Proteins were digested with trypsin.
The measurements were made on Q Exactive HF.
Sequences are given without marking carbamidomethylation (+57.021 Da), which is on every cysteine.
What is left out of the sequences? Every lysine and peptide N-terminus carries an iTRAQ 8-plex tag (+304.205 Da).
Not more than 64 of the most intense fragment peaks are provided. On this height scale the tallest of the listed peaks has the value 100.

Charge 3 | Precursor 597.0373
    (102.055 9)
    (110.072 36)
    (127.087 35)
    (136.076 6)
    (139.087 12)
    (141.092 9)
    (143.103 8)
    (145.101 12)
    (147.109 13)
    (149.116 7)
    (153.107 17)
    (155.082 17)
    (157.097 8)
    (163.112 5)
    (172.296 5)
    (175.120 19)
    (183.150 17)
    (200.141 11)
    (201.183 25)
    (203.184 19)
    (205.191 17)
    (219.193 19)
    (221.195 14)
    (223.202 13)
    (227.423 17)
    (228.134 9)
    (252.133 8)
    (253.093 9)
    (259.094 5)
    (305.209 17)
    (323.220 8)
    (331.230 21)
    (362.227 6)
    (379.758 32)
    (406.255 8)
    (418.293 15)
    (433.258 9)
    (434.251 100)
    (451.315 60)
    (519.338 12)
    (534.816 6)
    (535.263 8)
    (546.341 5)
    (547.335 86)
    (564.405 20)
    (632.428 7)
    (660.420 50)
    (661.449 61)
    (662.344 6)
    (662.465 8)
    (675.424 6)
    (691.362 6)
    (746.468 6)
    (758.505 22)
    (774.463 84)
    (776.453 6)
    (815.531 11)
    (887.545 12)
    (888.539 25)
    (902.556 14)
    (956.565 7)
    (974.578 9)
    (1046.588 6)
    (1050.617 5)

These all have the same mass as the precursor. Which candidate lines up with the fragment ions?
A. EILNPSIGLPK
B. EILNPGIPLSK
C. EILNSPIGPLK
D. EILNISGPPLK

D: EILNISGPPLK. Totals of matched b and y ions: 7 for A, 5 for B, 8 for C and 14 for D.

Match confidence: 99%
Fragment annotation:
ion	m/z
y1	451.32
y2	564.41
y3	661.45
y3(2+)	331.23
y4	758.51
y4(2+)	379.76
y5	815.53
y6	902.56
b1	434.25
b2	547.34
b3	660.42
b4	774.46
b5	887.55
b6	974.58
b6-18	956.57
a1	406.26
a2	519.34
a3	632.43
a4	746.47
int. GP-28	127.09
int. GP	155.08
int. LN	228.13
int. GPP	252.13
imm(E)	102.06
tag ion	305.21